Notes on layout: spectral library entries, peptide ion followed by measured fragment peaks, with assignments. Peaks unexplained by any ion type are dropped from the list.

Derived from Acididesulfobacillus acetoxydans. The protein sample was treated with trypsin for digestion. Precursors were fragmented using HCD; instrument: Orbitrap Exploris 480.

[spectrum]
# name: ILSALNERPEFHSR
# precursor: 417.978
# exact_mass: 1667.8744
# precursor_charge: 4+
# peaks
	110.072/9 (H immonium)
	120.082/4 (F immonium)
	131.082/38 (int. SA-28)
	159.077/17 (int. SA)
	173.129/7 (int. LS-28)
	175.120/9 (y1)
	199.182/35 (a2)
	201.125/6 (int. LS)
	227.177/9 (b2)
	428.888/8 (y10^3)
	429.227/9 (y10^3 isotope)
	464.742/8 (y7^2)
	529.264/15 (y8^2)
	546.278/5 (y4)
	577.778/10 (y9-17^2)
	586.286/83 (y9^2)
	634.319/11 (y10-17^2)
	642.828/100 (y10^2)
	669.838/4 (y11-17^2)
	678.347/46 (y11^2)
	712.860/6 (y12-18^2)
	721.864/59 (y12^2)
	772.374/11 (y6)
Confidence: 99%